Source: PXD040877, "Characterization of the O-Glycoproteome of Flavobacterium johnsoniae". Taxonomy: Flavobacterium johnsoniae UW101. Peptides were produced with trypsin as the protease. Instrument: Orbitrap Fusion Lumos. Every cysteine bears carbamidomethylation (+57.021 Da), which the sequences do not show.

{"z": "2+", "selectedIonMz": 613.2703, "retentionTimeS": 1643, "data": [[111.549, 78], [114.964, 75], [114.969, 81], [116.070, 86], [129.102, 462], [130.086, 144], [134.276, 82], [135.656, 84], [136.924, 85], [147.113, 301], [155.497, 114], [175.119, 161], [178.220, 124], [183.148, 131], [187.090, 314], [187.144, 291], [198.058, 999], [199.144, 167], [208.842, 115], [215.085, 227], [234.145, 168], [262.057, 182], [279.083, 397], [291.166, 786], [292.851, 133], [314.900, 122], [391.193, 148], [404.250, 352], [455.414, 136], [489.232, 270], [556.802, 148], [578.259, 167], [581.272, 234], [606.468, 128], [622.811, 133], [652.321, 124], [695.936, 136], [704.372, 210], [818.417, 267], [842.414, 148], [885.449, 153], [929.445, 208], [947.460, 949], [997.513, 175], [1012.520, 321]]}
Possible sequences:
1. MM(ox)ENNWLGSK (85%)
2. M(ox)MENNWLGSK (15%)
The fragments leave the site open.
Mods: oxidation on M2; Elemental formula: C51H80N14O17S2; Monoisotopic mass: 1224.5267 Da; Precursor error: -0.6 ppm; Bond coverage: 7 of 9; Precursor neutral mass: 1224.526 Da; Order not shown by the fragments: M1-M2, N5-W6
Annotation for the first candidate:
m/z 147.113: y1
m/z 234.145: y2
m/z 291.166: y3
m/z 404.250: y4
m/z 704.372: y6
m/z 818.417: y7
m/z 947.460: y8
m/z 279.083: b2
m/z 129.102: y1-H2O
m/z 130.086: y1-NH3
m/z 929.445: y8-H2O
m/z 215.085: b2-CH4SO
m/z 581.272: precursor-CH4SO²⁺